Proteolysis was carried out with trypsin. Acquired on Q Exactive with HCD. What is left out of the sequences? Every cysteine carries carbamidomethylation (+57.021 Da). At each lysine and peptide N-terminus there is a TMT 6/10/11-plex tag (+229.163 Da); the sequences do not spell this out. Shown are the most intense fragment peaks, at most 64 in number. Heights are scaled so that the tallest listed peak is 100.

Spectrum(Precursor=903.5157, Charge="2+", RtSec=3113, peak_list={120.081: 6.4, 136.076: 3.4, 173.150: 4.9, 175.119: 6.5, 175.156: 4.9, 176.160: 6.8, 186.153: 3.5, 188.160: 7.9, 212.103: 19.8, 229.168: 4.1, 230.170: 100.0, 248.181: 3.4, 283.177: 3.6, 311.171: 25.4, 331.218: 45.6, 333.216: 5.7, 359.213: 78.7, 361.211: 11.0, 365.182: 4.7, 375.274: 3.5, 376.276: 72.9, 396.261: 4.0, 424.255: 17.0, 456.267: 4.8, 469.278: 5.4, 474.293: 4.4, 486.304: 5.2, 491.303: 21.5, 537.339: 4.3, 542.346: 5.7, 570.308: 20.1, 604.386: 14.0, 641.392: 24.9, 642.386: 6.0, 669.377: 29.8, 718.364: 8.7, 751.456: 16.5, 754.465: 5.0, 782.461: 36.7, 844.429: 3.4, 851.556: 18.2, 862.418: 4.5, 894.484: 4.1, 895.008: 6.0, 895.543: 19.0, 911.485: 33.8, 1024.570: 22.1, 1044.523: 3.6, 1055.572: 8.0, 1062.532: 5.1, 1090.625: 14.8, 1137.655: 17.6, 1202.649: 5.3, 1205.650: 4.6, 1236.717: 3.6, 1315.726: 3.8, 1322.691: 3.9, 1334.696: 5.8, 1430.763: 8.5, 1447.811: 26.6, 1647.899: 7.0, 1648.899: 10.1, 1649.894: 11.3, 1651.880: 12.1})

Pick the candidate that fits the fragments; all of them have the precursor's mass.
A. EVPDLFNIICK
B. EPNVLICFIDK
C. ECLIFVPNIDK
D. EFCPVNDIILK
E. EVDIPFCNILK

B, peptide EPNVLICFIDK.

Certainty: firm
Fragment matches: 230.17 whole tag, 359.21 b1, 376.28 y1, 331.22 a1, 782.46 b5, 911.49 y5, 669.38 b4, 1447.81 y10, 311.17 PNV internal, 1024.57 y6, 491.30 y2, 570.31 b3, 212.10 PN internal, 895.54 b6, 1137.66 y7, 424.26 PNVL internal, 751.46 y4, 604.39 y3, 1430.76 b10, 1055.57 b7, 120.08 Imm-F, 895.01 prec-NH3²⁺, 1202.65 b8, 754.47 a5, 456.27 b2, 537.34 PNVLI internal, 1315.73 b9, 1236.72 y8